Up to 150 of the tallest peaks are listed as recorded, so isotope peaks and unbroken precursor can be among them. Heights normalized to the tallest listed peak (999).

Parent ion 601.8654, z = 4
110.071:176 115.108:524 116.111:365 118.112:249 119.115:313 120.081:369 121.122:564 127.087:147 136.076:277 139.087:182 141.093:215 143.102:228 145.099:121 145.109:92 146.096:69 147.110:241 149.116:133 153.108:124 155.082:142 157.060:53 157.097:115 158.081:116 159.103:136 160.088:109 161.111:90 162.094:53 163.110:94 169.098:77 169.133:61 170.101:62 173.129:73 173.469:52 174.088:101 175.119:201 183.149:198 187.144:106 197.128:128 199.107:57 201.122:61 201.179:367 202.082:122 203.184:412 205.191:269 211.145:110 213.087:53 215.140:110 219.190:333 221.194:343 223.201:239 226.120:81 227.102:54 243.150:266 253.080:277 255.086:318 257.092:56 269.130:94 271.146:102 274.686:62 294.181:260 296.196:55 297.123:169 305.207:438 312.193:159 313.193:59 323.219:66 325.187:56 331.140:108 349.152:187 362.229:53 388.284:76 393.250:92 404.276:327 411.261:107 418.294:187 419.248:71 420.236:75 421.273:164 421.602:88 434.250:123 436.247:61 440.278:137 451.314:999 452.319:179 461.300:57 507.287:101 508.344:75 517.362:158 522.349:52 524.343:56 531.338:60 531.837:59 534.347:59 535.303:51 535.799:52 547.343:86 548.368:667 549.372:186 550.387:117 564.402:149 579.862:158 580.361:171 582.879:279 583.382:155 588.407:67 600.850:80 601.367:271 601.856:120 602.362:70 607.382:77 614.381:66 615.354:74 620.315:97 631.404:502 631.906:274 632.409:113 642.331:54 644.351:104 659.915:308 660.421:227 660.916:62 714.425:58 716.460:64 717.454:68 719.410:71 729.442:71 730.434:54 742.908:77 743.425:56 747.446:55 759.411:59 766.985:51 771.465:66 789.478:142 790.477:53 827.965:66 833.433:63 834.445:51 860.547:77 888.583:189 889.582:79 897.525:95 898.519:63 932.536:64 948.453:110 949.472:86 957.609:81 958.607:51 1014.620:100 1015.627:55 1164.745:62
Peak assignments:
451.314: y1
548.368: y2
274.686: y2^2+
534.347: y4^2+
1164.745: y5
582.879: y5^2+
631.404: y6^2+
421.273: y6^3+
659.915: y7^2+
440.278: y7^3+
716.460: y8^2+
766.985: y9^2+
202.082: b2
349.152: b3
759.411: b7
531.338: y2-NH3
331.140: b3-H2O
642.331: b6-H2O
174.088: a2
294.181: internal PIT-H2O
312.193: internal PIT
411.261: internal PITV
524.343: internal PITVI
115.108: tag reporter
116.111: tag reporter
118.112: tag reporter
119.115: tag reporter
121.122: tag reporter
313.193: internal PIT M+1
452.319: y1 M+1
549.372: y2 M+1
583.382: y5^2+ M+1
631.906: y6^2+ M+1
632.409: y6^2+ M+2
660.421: y7^2+ M+1
Best match: NSFPITVITLGPPSK[+304.2054]PK[+304.2054]
Posterior probability: 99%
Modifications: an iTRAQ 8-plex tag on K15 and an iTRAQ 8-plex tag on K17
Elemental formula: C98[13C]14H186N26[15N]2O29
Mass error: -1.1 ppm
Explained intensity: 36%
Bond coverage: 11 of 16
Measured neutral mass: 2403.432 Da

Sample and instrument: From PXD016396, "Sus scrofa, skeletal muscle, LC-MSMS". Organism: Sus scrofa domesticus. The sample: run type: fraction series; strain: Duroc x Landrace x Large White crossbred; material: longissimus dorsi skeletal muscle; multiplexed diets: control (1.31% lysine), lysine deficiency (0.83% lysine), lysine rescue, pooled reference; fraction: 14. The sample was digested using trypsin. The measurements used Orbitrap Fusion as the mass spectrometer and HCD for fragmentation.